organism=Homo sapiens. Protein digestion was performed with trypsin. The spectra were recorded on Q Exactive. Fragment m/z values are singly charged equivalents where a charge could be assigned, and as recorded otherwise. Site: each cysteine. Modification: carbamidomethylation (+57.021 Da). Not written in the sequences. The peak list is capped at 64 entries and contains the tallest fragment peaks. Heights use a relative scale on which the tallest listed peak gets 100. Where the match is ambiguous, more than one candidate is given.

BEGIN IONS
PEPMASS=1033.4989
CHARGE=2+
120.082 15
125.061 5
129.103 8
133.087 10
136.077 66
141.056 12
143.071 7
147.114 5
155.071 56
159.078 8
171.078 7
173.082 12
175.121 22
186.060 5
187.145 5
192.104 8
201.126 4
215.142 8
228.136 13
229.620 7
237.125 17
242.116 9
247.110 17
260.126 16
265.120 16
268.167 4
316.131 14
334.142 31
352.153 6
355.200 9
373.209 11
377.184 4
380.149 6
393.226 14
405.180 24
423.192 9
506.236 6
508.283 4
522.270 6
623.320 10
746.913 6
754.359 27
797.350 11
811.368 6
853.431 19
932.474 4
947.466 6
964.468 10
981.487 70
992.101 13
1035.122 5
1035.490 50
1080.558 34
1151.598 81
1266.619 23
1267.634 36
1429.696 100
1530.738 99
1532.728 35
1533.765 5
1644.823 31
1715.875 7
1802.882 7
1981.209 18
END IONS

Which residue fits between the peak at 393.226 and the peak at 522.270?
The gap amounts to 129.044; the matching residue is glutamate (E) at residue mass 129.043.

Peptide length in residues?
Its length is 18 residues.

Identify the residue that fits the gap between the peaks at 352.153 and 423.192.
Subtraction gives 71.039, which matches the residue mass of alanine (A) (71.037).

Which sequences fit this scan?
YTSALTYDAVQVMTEAFR
Reliability: secure, 99%

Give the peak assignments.
175.12 → y1
393.23 → y3
522.27 → y4
623.32 → y5
754.36 → y6
853.43 → y7
981.49 → y8
1080.56 → y9
1151.60 → y10
1266.62 → y11
1429.70 → y12
1530.74 → y13
265.12 → b2
352.15 → b3
423.19 → b4
964.47 → y8-NH3
247.11 → b2-H2O
334.14 → b3-H2O
405.18 → b4-H2O
237.13 → a2
159.08 → int SA
187.15 → int LT-CO
215.14 → int LT
228.14 → int VQ
242.12 → int TSA-H2O
260.13 → int TSA
373.21 → int TSAL
380.15 → int TYD
120.08 → immonium F
136.08 → immonium Y